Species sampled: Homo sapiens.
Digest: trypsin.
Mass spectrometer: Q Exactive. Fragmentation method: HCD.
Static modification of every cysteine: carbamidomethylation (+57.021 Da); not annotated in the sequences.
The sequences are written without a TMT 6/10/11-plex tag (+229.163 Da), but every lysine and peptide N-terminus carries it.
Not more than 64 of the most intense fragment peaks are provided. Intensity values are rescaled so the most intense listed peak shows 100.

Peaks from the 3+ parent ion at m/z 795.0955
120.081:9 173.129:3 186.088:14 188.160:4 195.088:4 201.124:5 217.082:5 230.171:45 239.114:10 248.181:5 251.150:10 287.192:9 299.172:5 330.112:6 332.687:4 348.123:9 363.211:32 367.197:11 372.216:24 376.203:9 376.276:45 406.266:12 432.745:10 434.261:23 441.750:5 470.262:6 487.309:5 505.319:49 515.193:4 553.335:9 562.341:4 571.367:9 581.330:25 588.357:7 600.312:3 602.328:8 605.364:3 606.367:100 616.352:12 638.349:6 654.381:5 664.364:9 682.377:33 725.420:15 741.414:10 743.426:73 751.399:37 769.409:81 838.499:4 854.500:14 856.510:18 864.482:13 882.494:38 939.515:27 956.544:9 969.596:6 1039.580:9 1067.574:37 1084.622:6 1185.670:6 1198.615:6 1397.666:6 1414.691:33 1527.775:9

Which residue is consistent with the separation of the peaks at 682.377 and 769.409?
A difference of 87.032 is observed; it matches serine (S), residue mass 87.032.

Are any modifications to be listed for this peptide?
The answer is no.

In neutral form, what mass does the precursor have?
2382.265 Da = 3 × (m/z − 1.00728).

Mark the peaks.
376.276 y(1) +K
505.319 y(2) +E
606.367 y(3) +T
743.426 y(4) +H
372.216 y(4)²⁺
856.510 y(5) +I
969.596 y(6) +L
1084.622 y(7) +D
1185.670 y(8) +T
751.399 y(11)²⁺ +GQM
287.192 b(1) +G
434.261 b(2) +F
581.330 b(3) +F
682.377 b(4) +T
769.409 b(5) +S
882.494 b(6) +I
939.515 b(7) +G
1067.574 b(8) +Q
1198.615 b(9) +M
1414.691 b(11) +TD
1527.775 b(12) +L
487.309 y(2)-H2O
588.357 y(3)-H2O
725.420 y(4)-H2O
363.211 y(4)-H2O²⁺
838.499 y(5)-H2O
664.364 b(4)-H2O
864.482 b(6)-H2O
1397.666 b(11)-NH3
406.266 a(2)
553.335 a(3)
654.381 a(4)
741.414 a(5)
854.500 a(6)
1039.580 a(8)
173.129 int(SI-CO)
186.088 int(GQ)
201.124 int(SI)
217.082 int(TD)
239.114 int(HT)
251.150 int(IH)
299.172 int(IGQ)
330.112 int(MTD-H2O)
348.123 int(MTD)
120.081 imm(F)
230.171 whole tag

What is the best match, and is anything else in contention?
#1 GFFTSIGQMTDLIHTEK, almost certain, 99%